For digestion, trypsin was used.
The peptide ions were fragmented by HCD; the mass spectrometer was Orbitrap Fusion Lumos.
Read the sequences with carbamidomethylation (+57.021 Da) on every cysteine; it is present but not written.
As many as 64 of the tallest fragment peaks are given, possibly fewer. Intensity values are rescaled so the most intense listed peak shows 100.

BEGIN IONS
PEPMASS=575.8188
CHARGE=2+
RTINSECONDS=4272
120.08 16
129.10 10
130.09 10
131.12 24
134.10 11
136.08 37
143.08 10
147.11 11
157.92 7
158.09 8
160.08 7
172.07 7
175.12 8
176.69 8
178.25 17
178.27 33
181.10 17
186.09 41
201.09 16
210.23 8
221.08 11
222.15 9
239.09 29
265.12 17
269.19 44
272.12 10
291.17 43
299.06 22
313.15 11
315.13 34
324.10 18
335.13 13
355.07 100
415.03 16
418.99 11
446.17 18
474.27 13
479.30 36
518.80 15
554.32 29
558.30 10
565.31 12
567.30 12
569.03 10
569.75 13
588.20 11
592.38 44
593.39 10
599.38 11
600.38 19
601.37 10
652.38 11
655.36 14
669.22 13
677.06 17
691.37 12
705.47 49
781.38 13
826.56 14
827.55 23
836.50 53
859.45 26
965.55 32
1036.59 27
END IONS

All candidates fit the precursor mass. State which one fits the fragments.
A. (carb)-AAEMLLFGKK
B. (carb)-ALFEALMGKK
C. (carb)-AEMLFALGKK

A ((carb)-AAEMLLFGKK). The matched b and y ions number 11 for A, 3 for B and 3 for C.

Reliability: probable, 85%
Peaks accounted for:
m/z 147.11: y1
m/z 479.30: y4
m/z 592.38: y5
m/z 705.47: y6
m/z 836.50: y7
m/z 965.55: y8
m/z 1036.59: y9
m/z 518.80: y9++
m/z 186.09: b2
m/z 315.13: b3
m/z 446.17: b4
m/z 129.10: y1-H2O
m/z 130.09: y1-NH3
m/z 474.27: y8-H2O++
m/z 158.09: a2
m/z 567.30: prec-NH3++
m/z 120.08: F immonium